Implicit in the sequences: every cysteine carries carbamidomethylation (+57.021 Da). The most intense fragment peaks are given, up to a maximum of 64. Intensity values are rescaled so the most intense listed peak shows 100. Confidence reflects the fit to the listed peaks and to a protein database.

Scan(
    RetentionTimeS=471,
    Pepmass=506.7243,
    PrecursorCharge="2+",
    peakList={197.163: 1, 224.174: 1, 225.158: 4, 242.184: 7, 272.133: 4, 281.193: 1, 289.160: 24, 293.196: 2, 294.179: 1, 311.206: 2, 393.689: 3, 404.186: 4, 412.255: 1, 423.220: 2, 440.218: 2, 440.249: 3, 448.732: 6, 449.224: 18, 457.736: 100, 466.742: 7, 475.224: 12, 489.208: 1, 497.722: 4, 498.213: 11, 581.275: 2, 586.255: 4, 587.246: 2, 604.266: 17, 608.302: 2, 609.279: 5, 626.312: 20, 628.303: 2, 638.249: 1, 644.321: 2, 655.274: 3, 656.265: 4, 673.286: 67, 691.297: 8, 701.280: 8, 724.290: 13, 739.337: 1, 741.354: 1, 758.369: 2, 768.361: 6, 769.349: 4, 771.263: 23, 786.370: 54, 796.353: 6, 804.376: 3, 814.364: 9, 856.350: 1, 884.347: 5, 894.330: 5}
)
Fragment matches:
289.160 → y2+
404.186 → y3+
475.224 → y4+
604.266 → y5+
771.263 → y6+
884.347 → y7+
242.184 → b2+
724.290 → b6+
272.133 → y2-NH3+
586.255 → y5-H2O+
673.286 → y6-H3PO4+
786.370 → y7-H3PO4+
393.689 → y7-H3PO4++
224.174 → b2-H2O+
225.158 → b2-NH3+
311.206 → b3-H3PO4+
440.249 → b4-H3PO4+
626.312 → b6-H3PO4+
457.736 → p-H3PO4++
497.722 → p-H2O++
498.213 → p-NH3++
Top candidate: KLS(ph)EADNR - 99%
Elemental formula: C37H66N13O18P; Calculated monoisotopic mass: 1011.4386 Da; Precursor error: -4.5 ppm; Bonds covered: 6 of 7; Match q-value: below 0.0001; From protein: Translocon-associated protein subunit gamma (SSR3, Q9UNL2); Taxon: Homo sapiens; Neutral mass: 1011.434 Da; Residues the ladder does not order: N7-R8

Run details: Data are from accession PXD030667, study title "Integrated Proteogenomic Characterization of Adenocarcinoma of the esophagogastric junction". Source organism: Homo sapiens. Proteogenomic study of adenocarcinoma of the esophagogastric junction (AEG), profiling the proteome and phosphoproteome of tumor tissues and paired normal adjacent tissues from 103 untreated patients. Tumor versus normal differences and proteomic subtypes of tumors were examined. Digestion: trypsin. Instrument of acquisition: autoflex.